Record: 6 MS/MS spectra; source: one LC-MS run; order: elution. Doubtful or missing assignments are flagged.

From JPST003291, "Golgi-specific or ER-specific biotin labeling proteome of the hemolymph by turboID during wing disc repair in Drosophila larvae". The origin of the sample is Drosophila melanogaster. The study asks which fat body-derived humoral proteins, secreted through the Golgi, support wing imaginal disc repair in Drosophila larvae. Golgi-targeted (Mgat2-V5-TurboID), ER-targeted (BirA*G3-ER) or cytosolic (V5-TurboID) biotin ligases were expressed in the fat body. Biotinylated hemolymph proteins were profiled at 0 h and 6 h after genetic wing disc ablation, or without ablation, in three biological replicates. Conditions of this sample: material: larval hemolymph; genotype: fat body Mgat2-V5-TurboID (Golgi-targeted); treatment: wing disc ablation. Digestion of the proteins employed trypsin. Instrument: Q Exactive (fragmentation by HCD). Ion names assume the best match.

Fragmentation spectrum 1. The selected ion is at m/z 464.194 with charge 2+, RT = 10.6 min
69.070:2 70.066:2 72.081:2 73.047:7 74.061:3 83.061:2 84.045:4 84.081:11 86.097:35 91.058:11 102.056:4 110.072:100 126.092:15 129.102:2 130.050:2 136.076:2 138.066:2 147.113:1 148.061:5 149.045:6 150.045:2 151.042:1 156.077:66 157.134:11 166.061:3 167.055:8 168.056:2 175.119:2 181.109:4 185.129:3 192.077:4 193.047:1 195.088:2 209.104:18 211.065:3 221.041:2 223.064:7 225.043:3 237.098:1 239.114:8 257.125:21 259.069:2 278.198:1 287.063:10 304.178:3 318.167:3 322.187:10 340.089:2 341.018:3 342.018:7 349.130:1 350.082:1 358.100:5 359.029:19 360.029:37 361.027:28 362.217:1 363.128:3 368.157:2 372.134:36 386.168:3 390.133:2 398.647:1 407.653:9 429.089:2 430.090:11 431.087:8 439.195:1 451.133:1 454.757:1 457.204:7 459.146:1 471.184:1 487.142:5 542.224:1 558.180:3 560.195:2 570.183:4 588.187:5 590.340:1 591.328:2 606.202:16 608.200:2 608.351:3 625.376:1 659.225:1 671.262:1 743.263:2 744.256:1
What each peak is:
156.08,y1 +H
257.13,y2 +T
386.17,y3 +E
457.20,y4 +A
606.20,y5 +C[+45.9877]
743.26,y6 +H
372.13,y6++
407.65,y7++ +A
185.13,b2 +IA
322.19,b3 +H
471.18,b4 +C[+45.9877]
542.22,b5 +A
671.26,b6 +E
138.07,y1-H2O
239.11,y2-H2O
368.16,y3-H2O
439.20,y4-H2O
588.19,y5-H2O
363.13,y6-H2O++
398.65,y7-H2O++
304.18,b3-H2O
157.13,a2
181.11,internal-AH-CO
193.05,internal-C[+45.9877]A-CO
209.10,internal-AH
221.04,internal-C[+45.9877]A
259.07,internal-HC[+45.9877]-CO
287.06,internal-HC[+45.9877]
350.08,internal-C[+45.9877]AE
358.10,internal-AHC[+45.9877]
451.13,internal-C[+45.9877]AET
487.14,internal-HC[+45.9877]AE
74.06,immonium T
84.05,immonium E-H2O
86.10,immonium L/I
102.06,immonium E
110.07,immonium H
Interpretation: IAHC[+45.9877]AETH, highly likely

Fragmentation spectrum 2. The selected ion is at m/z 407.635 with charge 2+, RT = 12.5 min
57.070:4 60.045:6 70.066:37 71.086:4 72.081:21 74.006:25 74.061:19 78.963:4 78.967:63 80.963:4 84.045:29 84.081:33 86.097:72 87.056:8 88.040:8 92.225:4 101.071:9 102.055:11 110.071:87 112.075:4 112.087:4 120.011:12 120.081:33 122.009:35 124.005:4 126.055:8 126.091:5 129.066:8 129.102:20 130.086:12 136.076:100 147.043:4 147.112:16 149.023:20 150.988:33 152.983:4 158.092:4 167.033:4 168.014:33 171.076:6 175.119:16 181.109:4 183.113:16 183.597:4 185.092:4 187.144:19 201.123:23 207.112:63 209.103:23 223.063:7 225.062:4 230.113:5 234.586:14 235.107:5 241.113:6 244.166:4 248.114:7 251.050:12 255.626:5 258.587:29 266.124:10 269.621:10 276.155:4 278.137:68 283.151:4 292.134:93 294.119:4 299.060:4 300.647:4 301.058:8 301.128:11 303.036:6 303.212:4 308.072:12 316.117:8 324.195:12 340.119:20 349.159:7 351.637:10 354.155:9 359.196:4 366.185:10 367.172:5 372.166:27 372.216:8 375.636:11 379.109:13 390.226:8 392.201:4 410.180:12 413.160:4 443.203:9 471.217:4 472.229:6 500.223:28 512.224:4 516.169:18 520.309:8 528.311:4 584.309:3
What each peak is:
168.01,y1 +C[+45.9877]
235.11,b2 +AY
372.17,b3 +H
443.20,b4 +A
500.22,b5 +G
251.05,y2-CH4SO
308.07,y3-CH4SO
379.11,y4-CH4SO
516.17,y5-CH4SO
354.16,b3-H2O
207.11,a2
472.23,a5
375.64,precursor-CH4SO++
266.12,internal-HAG
413.16,internal-HAGM[+15.9949]
110.07,immonium H
136.08,immonium Y
Interpretation: AYHAGM[+15.9949]C[+45.9877], less likely

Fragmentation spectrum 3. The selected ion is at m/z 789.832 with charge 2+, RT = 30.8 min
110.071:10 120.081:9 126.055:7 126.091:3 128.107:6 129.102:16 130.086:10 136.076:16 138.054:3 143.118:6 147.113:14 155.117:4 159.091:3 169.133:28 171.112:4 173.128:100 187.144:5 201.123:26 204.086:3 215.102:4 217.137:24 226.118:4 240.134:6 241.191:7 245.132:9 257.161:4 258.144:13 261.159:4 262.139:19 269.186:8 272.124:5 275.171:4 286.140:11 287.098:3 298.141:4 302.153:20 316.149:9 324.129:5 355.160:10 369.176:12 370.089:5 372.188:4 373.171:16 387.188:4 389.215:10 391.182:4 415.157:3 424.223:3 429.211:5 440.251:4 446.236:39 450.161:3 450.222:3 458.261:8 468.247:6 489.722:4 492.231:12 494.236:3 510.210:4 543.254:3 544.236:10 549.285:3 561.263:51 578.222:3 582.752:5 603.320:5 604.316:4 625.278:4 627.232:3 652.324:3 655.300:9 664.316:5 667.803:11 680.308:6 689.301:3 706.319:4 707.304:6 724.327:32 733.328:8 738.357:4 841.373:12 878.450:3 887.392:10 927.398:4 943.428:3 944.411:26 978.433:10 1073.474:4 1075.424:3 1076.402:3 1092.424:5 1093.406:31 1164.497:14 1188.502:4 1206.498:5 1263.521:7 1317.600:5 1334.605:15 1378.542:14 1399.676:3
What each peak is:
147.11,y1 +K
275.17,y2 +Q
389.22,y3 +N
446.24,y4 +G
561.26,y5 +N[+0.9840]
724.33,y6 +Y
887.39,y7 +Y
944.41,y8 +G
1093.41,y9 +C[+45.9877]
1206.50,y10 +L
1263.52,y11 +G
1378.54,y12 +D
201.12,b2 +TV
316.15,b3 +D
373.17,b4 +G
129.10,y1-H2O
130.09,y1-NH3
257.16,y2-H2O
258.14,y2-NH3
372.19,y3-NH3
429.21,y4-NH3
544.24,y5-NH3
707.30,y6-NH3
298.14,b3-H2O
355.16,b4-H2O
468.25,b5-H2O
173.13,a2
143.12,internal-GL-CO
171.11,internal-GL
215.10,internal-VD
272.12,internal-VDG
286.14,internal-DGL
287.10,internal-N[+0.9840]GN
370.09,internal-C[+45.9877]GY
415.16,internal-N[+0.9840]GNQ
450.16,internal-YN[+0.9840]GN
136.08,immonium Y
Interpretation: TVDGLC[+45.9877]GYYN[+0.9840]GNQK, highly likely

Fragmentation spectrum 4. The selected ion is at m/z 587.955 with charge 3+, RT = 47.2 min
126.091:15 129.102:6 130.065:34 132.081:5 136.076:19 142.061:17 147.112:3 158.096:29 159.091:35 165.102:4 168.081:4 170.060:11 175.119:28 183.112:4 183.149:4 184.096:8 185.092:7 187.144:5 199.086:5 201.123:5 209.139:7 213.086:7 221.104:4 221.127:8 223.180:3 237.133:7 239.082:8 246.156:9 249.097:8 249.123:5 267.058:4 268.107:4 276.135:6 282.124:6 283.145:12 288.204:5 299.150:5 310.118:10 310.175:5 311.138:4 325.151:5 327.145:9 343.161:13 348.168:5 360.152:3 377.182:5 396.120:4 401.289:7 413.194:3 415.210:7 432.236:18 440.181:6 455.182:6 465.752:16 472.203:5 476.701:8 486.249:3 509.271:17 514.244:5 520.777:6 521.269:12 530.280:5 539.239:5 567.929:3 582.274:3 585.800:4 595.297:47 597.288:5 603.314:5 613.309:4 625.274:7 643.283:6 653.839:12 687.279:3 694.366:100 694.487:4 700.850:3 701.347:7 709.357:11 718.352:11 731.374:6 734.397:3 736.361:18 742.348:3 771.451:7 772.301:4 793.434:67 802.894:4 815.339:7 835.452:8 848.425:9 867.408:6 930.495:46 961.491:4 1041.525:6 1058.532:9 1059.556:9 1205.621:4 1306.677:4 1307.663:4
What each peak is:
175.12,y1 +R
246.16,y2 +A
432.24,y3 +W
595.30,y4 +Y
694.37,y5 +V
793.43,y6 +V
930.50,y7 +H
465.75,y7++
1205.62,y9 +FQ
603.31,y9++
1306.68,y10 +T
653.84,y10++
718.35,y11++ +E
327.15,b2 +[Delta:H(2)C(2)]-NW
415.21,y3-NH3
1041.53,y8-NH3
521.27,y8-NH3++
709.36,y11-H2O++
310.12,b2-NH3
687.28,b5-NH3
815.34,b6-NH3
476.70,b7-NH3++
299.15,a2
582.27,precursor-NH3+++
209.14,internal-HV-CO
221.13,internal-TF-CO
237.13,internal-HV
249.12,internal-TF
276.14,internal-FQ
377.18,internal-TFQ
413.19,internal-FQH
514.24,internal-TFQH
136.08,immonium Y
159.09,immonium W
Interpretation: [Delta:H(2)C(2)]-NWETFQHVVYWAR, more likely than not

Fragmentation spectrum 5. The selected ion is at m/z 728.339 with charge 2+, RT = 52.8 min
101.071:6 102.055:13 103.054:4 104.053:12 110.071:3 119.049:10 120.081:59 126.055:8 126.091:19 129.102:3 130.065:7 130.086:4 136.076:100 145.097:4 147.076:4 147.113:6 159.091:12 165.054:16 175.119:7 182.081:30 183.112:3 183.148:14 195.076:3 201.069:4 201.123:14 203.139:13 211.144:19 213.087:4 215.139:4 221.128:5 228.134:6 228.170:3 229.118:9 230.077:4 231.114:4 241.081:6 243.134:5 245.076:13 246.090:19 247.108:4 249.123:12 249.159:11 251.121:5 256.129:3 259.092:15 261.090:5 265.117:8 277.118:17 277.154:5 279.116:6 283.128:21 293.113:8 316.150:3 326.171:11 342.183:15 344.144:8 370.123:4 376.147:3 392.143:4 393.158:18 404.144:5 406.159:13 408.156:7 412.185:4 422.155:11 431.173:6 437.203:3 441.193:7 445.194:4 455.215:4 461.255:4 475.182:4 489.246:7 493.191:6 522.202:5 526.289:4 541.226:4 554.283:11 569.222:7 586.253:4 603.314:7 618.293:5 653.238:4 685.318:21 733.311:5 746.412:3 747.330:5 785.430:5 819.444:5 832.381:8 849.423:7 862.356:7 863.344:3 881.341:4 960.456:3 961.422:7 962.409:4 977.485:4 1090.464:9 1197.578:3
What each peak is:
203.14,y2 +IA
229.12,b2 +VE
344.14,b3 +D
441.19,b4 +P
554.28,b5 +L
685.32,b6 +M
832.38,b7 +F
961.42,b8 +E
1090.46,b9 +E
201.12,a2
316.15,a3
326.17,internal-DPL
342.18,internal-PLM
404.14,internal-EEY-H2O
406.16,internal-FEE
408.16,internal-MFE
422.16,internal-EEY
569.22,internal-FEEY
618.29,internal-PLMFE
747.33,internal-PLMFEE
102.06,immonium E
104.05,immonium M
120.08,immonium F
136.08,immonium Y
Interpretation: VEDPLMFEEYIA, highly likely
Peptide ends: one end was not made by the enzyme

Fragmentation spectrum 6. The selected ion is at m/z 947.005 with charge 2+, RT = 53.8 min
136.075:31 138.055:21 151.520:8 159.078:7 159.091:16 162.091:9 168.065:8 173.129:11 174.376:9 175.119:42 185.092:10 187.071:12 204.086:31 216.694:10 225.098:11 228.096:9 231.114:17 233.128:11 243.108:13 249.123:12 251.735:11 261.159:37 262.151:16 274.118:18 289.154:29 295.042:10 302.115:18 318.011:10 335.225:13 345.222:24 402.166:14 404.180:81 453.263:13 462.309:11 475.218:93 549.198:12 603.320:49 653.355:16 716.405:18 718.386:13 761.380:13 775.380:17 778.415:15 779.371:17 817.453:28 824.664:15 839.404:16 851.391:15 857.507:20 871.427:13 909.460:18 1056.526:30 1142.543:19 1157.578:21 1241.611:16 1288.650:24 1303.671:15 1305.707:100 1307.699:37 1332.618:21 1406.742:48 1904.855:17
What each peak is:
1305.71,y11
653.36,y11++
289.15,b2 +[Delta:H(2)C(2)]-YV
404.18,b3 +D
475.22,b4 +A
871.43,b8-H2O
162.09,a1
261.16,a2
136.08,immonium Y
Interpretation: [Delta:H(2)C(2)]-YVDALPFGFPFNRPVK, about even